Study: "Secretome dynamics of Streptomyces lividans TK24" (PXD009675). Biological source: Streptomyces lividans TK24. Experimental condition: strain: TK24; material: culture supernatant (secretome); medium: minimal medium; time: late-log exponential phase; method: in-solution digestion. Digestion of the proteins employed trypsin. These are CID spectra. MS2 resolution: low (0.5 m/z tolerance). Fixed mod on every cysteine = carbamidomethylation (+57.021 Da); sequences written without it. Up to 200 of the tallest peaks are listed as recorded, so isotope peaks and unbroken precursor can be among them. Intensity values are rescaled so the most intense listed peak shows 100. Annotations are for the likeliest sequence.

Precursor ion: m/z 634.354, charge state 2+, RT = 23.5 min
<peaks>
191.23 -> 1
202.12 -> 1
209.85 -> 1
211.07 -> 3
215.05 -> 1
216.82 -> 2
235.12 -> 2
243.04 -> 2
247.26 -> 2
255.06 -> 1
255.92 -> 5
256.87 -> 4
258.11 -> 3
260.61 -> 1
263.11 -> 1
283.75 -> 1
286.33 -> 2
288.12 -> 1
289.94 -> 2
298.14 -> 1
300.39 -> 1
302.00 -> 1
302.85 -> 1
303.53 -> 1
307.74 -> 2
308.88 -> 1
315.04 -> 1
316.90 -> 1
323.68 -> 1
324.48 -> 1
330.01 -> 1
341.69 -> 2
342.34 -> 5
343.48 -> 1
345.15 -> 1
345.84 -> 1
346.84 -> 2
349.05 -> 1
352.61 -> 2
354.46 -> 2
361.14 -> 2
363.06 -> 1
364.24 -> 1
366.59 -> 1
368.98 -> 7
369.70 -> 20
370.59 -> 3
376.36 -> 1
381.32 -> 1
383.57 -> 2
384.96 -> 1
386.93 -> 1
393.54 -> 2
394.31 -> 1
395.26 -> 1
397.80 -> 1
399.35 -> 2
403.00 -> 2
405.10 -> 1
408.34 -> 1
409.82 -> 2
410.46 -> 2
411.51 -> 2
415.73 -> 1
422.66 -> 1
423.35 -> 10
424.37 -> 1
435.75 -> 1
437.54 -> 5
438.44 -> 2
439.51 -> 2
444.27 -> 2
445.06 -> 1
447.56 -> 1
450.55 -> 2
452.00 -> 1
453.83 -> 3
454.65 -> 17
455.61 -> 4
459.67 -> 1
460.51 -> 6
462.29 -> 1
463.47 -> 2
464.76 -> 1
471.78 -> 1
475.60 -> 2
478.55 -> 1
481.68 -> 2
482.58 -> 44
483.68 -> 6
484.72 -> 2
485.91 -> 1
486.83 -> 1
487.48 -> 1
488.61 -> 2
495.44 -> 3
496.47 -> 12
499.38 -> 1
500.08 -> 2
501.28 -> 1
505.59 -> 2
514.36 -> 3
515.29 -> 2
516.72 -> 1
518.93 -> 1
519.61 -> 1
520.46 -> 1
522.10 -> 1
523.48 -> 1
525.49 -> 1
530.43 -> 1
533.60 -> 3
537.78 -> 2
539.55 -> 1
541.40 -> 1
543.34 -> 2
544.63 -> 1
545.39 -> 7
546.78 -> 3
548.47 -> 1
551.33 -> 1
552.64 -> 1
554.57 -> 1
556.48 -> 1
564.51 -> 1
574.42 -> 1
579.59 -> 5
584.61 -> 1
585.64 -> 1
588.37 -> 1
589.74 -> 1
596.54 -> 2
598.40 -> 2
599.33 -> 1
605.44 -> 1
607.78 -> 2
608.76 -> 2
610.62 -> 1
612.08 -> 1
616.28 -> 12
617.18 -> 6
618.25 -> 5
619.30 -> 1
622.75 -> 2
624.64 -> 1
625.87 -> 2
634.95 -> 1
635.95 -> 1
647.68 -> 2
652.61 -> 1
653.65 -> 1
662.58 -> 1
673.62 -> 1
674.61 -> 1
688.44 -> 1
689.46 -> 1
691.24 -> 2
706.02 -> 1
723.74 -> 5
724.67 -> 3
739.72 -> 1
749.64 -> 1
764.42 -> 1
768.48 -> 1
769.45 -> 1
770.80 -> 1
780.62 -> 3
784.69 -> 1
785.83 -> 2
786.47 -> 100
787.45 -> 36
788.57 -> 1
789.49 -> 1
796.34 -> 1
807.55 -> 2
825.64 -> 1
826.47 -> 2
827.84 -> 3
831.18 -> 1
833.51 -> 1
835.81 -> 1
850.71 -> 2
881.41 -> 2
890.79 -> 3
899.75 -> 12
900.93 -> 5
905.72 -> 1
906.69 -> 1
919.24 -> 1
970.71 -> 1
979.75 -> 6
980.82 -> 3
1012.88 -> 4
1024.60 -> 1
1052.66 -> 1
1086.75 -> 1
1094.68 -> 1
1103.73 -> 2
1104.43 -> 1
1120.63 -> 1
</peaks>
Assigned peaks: 488.61 y4; 545.39 y5 +G; 786.47 y8 +PGS; 899.75 y9 +L; 1012.88 y10 +L; 369.70 b4; 482.58 b5 +L; 579.59 b6 +P; 723.74 b8 +GS; 780.62 b9 +G; 454.65 a5; 370.59 b4 isotope; 483.68 b5 isotope; 787.45 y8 isotope; 900.93 y9 isotope
Best candidate: AALLLPGSGPTDR, probability 0.95
Elemental formula: C55H94N16O18
Monoisotopic mass: 1266.6932 Da
Explained intensity: 46%
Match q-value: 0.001
From protein: Secreted protein (SLIV_37195, A0ABM5RDN7)
Neutral mass: 1266.693 Da
Order taken from the database: A1-L3, G7-S8, P10-R13